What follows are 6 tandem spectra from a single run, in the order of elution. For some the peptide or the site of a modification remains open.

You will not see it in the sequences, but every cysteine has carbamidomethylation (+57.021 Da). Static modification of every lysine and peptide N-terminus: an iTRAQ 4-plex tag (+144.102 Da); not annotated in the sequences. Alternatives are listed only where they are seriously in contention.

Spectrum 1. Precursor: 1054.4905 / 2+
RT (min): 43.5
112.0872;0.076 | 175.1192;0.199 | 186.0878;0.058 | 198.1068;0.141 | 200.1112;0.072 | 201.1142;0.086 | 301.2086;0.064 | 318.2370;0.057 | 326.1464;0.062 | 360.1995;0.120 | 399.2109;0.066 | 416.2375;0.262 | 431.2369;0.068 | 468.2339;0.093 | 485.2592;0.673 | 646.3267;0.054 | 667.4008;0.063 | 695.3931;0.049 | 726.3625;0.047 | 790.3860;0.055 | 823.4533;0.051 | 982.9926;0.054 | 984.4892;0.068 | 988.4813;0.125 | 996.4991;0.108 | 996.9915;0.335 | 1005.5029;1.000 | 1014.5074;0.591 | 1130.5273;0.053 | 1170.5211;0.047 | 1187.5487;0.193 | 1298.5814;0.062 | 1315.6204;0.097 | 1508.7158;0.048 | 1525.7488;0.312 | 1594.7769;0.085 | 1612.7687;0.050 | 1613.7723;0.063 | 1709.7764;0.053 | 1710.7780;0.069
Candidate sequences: {"RDS(ph)PLQGGGQQNSQAGQR": 0.99}
Matched intensity: 64%
Ion assignments:
112.0872;0.076 [immonium R-NH3] | 175.1192;0.199 [y1+] | 186.0878;0.058 [int QG] | 198.1068;0.141 [?] | 200.1112;0.072 [?] | 201.1142;0.086 [?] | 301.2086;0.064 [b1+] | 318.2370;0.057 [?] | 326.1464;0.062 [?] | 360.1995;0.120 [y3+] | 399.2109;0.066 [b2-NH3+] | 416.2375;0.262 [b2+] | 431.2369;0.068 [y4+] | 468.2339;0.093 [?] | 485.2592;0.673 [b3-H3PO4+] | 646.3267;0.054 [y6+] | 667.4008;0.063 [?] | 695.3931;0.049 [b5-H3PO4+] | 726.3625;0.047 [b13-H3PO4++] | 790.3860;0.055 [b14-H3PO4++] | 823.4533;0.051 [b6-H3PO4+] | 982.9926;0.054 [?] | 984.4892;0.068 [?] | 988.4813;0.125 [?] | 996.4991;0.108 [?] | 996.9915;0.335 [?] | 1005.5029;1.000 [precursor-H3PO4++] | 1014.5074;0.591 [?] | 1130.5273;0.053 [y11+] | 1170.5211;0.047 [y12-NH3+] | 1187.5487;0.193 [y12+] | 1298.5814;0.062 [y13-NH3+] | 1315.6204;0.097 [y13+] | 1508.7158;0.048 [y15-NH3+] | 1525.7488;0.312 [y15+] | 1594.7769;0.085 [y16-H3PO4+] | 1612.7687;0.050 [?] | 1613.7723;0.063 [?] | 1709.7764;0.053 [?] | 1710.7780;0.069 [?]

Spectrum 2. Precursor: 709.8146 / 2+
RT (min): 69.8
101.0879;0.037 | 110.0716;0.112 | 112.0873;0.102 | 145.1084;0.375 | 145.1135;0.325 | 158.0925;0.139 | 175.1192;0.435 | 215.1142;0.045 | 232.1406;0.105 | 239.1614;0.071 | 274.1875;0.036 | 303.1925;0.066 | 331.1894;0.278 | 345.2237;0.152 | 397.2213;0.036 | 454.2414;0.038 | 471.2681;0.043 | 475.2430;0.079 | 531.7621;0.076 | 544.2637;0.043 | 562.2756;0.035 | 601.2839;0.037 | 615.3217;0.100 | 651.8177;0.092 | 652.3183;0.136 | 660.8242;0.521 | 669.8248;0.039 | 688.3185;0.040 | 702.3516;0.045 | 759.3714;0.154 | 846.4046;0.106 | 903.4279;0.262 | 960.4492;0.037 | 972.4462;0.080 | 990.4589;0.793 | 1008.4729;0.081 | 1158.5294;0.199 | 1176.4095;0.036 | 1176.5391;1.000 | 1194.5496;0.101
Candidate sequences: {"WSGSGSGSGS(ph)LGR": 0.80, "WSGSGSGS(ph)GSLGR": 0.15}
Ion assignments (first sequence):
101.0879;0.037 [?] | 110.0716;0.112 [?] | 112.0873;0.102 [immonium R-NH3] | 145.1084;0.375 [whole tag] | 145.1135;0.325 [?] | 158.0925;0.139 [y1-NH3+] | 175.1192;0.435 [y1+] | 215.1142;0.045 [y2-NH3+] | 232.1406;0.105 [y2+] | 239.1614;0.071 [?] | 274.1875;0.036 [?] | 303.1925;0.066 [a1+] | 331.1894;0.278 [b1+] | 345.2237;0.152 [y3+] | 397.2213;0.036 [?] | 454.2414;0.038 [?] | 471.2681;0.043 [y5-H3PO4+] | 475.2430;0.079 [b3+] | 531.7621;0.076 [?] | 544.2637;0.043 [b4-H2O+] | 562.2756;0.035 [b4+] | 601.2839;0.037 [b5-H2O+] | 615.3217;0.100 [y7-H3PO4+] | 651.8177;0.092 [?] | 652.3183;0.136 [?] | 660.8242;0.521 [precursor-H3PO4++] | 669.8248;0.039 [?] | 688.3185;0.040 [b6-H2O+] | 702.3516;0.045 [y8-H3PO4+] | 759.3714;0.154 [y9-H3PO4+] | 846.4046;0.106 [y10-H3PO4+] | 903.4279;0.262 [y11-H3PO4+] | 960.4492;0.037 [?] | 972.4462;0.080 [?] | 990.4589;0.793 [y12-H3PO4+] | 1008.4729;0.081 [?] | 1158.5294;0.199 [?] | 1176.4095;0.036 [?] | 1176.5391;1.000 [?] | 1194.5496;0.101 [?]

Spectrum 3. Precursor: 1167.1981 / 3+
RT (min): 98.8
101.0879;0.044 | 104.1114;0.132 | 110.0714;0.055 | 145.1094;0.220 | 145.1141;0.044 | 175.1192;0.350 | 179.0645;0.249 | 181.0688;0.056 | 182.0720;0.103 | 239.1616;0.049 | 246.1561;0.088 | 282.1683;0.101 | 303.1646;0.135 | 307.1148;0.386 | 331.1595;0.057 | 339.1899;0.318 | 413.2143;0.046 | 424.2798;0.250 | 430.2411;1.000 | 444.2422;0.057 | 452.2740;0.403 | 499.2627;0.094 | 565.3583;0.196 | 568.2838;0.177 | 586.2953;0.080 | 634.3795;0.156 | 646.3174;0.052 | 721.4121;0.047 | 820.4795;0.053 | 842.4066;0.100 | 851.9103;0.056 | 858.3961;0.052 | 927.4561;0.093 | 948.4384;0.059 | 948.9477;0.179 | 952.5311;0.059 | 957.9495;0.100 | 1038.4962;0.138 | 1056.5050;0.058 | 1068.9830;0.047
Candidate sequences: {"HGILSSVNYDEEPDKEEDEGGNLSS(ph)PSAR": 0.90}
Matched intensity: 63%
Ion assignments:
101.0879;0.044 [?] | 104.1114;0.132 [?] | 110.0714;0.055 [immonium H] | 145.1094;0.220 [whole tag] | 145.1141;0.044 [?] | 175.1192;0.350 [y1+] | 179.0645;0.249 [?] | 181.0688;0.056 [?] | 182.0720;0.103 [?] | 239.1616;0.049 [?] | 246.1561;0.088 [y2+] | 282.1683;0.101 [b1+] | 303.1646;0.135 [?] | 307.1148;0.386 [?] | 331.1595;0.057 [?] | 339.1899;0.318 [b2+] | 413.2143;0.046 [y4-NH3+] | 424.2798;0.250 [a3+] | 430.2411;1.000 [y4+] | 444.2422;0.057 [?] | 452.2740;0.403 [b3+] | 499.2627;0.094 [y5-H3PO4+] | 565.3583;0.196 [b4+] | 568.2838;0.177 [?] | 586.2953;0.080 [y6-H3PO4+] | 634.3795;0.156 [b5-H2O+] | 646.3174;0.052 [int DKEE] | 721.4121;0.047 [b6-H2O+] | 820.4795;0.053 [b7-H2O+] | 842.4066;0.100 [?] | 851.9103;0.056 [?] | 858.3961;0.052 [int PDKEED] | 927.4561;0.093 [y10-H3PO4+] | 948.4384;0.059 [?] | 948.9477;0.179 [?] | 952.5311;0.059 [b8+] | 957.9495;0.100 [?] | 1038.4962;0.138 [?] | 1056.5050;0.058 [y11-H3PO4+] | 1068.9830;0.047 [?]

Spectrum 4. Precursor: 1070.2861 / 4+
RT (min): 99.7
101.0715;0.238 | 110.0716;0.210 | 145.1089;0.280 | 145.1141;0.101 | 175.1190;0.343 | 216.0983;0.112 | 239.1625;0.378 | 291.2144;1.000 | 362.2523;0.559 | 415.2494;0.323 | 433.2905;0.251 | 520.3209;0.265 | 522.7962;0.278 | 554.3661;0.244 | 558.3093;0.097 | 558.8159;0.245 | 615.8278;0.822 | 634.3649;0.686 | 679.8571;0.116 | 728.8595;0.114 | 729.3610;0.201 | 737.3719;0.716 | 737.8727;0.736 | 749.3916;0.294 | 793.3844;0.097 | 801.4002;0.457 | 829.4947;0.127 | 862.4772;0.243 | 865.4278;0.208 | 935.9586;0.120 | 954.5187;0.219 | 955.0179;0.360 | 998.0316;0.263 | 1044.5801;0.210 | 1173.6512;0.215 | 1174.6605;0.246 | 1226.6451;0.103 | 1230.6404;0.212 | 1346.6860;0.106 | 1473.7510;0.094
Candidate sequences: {"HKFQSQADQDQQASGLQSPPSRDLS(ph)PTLLDNSAAK": 0.60, "HKFQSQADQDQQASGLQSPPS(ph)RDLSPTLLDNSAAK": 0.20, "HKFQSQADQDQQASGLQS(ph)PPSRDLSPTLLDNSAAK": 0.15}
Ion assignments (first sequence):
101.0715;0.238 [immonium Q] | 110.0716;0.210 [immonium H] | 145.1089;0.280 [whole tag] | 145.1141;0.101 [?] | 175.1190;0.343 [?] | 216.0983;0.112 [int QS] | 239.1625;0.378 [?] | 291.2144;1.000 [y1+] | 362.2523;0.559 [y2+] | 415.2494;0.323 [b4++] | 433.2905;0.251 [y3+] | 520.3209;0.265 [y4+] | 522.7962;0.278 [b6++] | 554.3661;0.244 [b2+] | 558.3093;0.097 [b7++] | 558.8159;0.245 [?] | 615.8278;0.822 [b8++] | 634.3649;0.686 [y5+] | 679.8571;0.116 [b9++] | 728.8595;0.114 [b10-NH3++] | 729.3610;0.201 [b17+++] | 737.3719;0.716 [b10++] | 737.8727;0.736 [b10++ 13C] | 749.3916;0.294 [y6+] | 793.3844;0.097 [?] | 801.4002;0.457 [b11++] | 829.4947;0.127 [b4+] | 862.4772;0.243 [y7+] | 865.4278;0.208 [b12++] | 935.9586;0.120 [b14-NH3++] | 954.5187;0.219 [y17-H3PO4++] | 955.0179;0.360 [y17-H3PO4++ 13C] | 998.0316;0.263 [y18-H3PO4++] | 1044.5801;0.210 [b6+] | 1173.6512;0.215 [y10+] | 1174.6605;0.246 [y10+ 13C] | 1226.6451;0.103 [?] | 1230.6404;0.212 [b8+] | 1346.6860;0.106 [b22-H2O++] | 1473.7510;0.094 [?]

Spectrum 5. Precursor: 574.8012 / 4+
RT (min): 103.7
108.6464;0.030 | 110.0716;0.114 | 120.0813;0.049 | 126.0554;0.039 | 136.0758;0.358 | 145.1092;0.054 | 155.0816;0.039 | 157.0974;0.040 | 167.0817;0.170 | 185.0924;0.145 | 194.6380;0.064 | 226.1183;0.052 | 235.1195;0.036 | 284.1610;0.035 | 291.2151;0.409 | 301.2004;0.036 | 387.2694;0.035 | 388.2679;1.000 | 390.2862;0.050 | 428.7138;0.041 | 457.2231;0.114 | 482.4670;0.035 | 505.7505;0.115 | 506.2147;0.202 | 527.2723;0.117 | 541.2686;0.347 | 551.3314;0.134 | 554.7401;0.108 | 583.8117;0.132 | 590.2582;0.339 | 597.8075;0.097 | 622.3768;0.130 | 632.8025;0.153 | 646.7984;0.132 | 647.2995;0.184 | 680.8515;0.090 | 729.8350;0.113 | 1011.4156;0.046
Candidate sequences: {"RYS(ph)DHAGPAIPSVVAYPK": 0.99}
Matched intensity: 83%
Ion assignments:
108.6464;0.030 [?] | 110.0716;0.114 [immonium H] | 120.0813;0.049 [?] | 126.0554;0.039 [?] | 136.0758;0.358 [immonium Y] | 145.1092;0.054 [whole tag] | 155.0816;0.039 [int GP] | 157.0974;0.040 [int PS-CO] | 167.0817;0.170 [int PS-H2O] | 185.0924;0.145 [int PS] | 194.6380;0.064 [y2++] | 226.1183;0.052 [int AGP] | 235.1195;0.036 [?] | 284.1610;0.035 [int PSV] | 291.2151;0.409 [y1+] | 301.2004;0.036 [?] | 387.2694;0.035 [?] | 388.2679;1.000 [y2+] | 390.2862;0.050 [?] | 428.7138;0.041 [b6-H3PO4++] | 457.2231;0.114 [b7-H3PO4++] | 482.4670;0.035 [?] | 505.7505;0.115 [b8-H3PO4++] | 506.2147;0.202 [b7++] | 527.2723;0.117 [?] | 541.2686;0.347 [b9-H3PO4++] | 551.3314;0.134 [y3+] | 554.7401;0.108 [b8++] | 583.8117;0.132 [?] | 590.2582;0.339 [b9++] | 597.8075;0.097 [b10-H3PO4++] | 622.3768;0.130 [?] | 632.8025;0.153 [?] | 646.7984;0.132 [b10++] | 647.2995;0.184 [b10++ 13C] | 680.8515;0.090 [?] | 729.8350;0.113 [b12-H2O++] | 1011.4156;0.046 [b7+]

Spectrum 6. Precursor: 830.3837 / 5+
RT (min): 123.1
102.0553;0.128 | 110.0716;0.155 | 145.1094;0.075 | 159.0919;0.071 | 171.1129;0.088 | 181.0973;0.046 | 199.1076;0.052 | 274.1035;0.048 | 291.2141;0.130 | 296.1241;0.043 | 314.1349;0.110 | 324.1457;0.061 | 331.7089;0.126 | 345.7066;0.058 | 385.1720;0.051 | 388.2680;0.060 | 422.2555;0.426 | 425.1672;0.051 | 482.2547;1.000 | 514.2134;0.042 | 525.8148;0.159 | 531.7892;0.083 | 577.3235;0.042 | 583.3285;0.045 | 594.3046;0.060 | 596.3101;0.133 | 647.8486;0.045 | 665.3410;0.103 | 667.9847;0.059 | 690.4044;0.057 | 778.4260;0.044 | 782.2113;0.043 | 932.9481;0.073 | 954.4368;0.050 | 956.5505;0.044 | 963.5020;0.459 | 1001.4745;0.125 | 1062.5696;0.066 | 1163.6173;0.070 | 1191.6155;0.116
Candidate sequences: {"REFITGDVEPTDAESAWHS(ph)ENEEEDKLAGDMK": 0.85}
Matched intensity: 91%
Ion assignments:
102.0553;0.128 [immonium E] | 110.0716;0.155 [immonium H] | 145.1094;0.075 [whole tag] | 159.0919;0.071 [immonium W] | 171.1129;0.088 [int PT-CO] | 181.0973;0.046 [int PT-H2O] | 199.1076;0.052 [int PT] | 274.1035;0.048 [int TGD] | 291.2141;0.130 [y1+] | 296.1241;0.043 [int PTD-H2O] | 314.1349;0.110 [int PTD] | 324.1457;0.061 [int WH] | 331.7089;0.126 [?] | 345.7066;0.058 [b4++] | 385.1720;0.051 [int PTDA] | 388.2680;0.060 [?] | 422.2555;0.426 [y2+] | 425.1672;0.051 [?] | 482.2547;1.000 [b7++] | 514.2134;0.042 [int PTDAE] | 525.8148;0.159 [y7++] | 531.7892;0.083 [b8++] | 577.3235;0.042 [b3+] | 583.3285;0.045 [y8++] | 594.3046;0.060 [y4+] | 596.3101;0.133 [b9++] | 647.8486;0.045 [y9++] | 665.3410;0.103 [y5+] | 667.9847;0.059 [?] | 690.4044;0.057 [b4+] | 778.4260;0.044 [y6+] | 782.2113;0.043 [?] | 932.9481;0.073 [y14-H3PO4++] | 954.4368;0.050 [?] | 956.5505;0.044 [?] | 963.5020;0.459 [b7+] | 1001.4745;0.125 [y15-H3PO4++] | 1062.5696;0.066 [b8+] | 1163.6173;0.070 [a9+] | 1191.6155;0.116 [b9+]

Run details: Organism(s): Mus musculus. Proteolytic enzyme: trypsin. Acquisition was done on Q Exactive.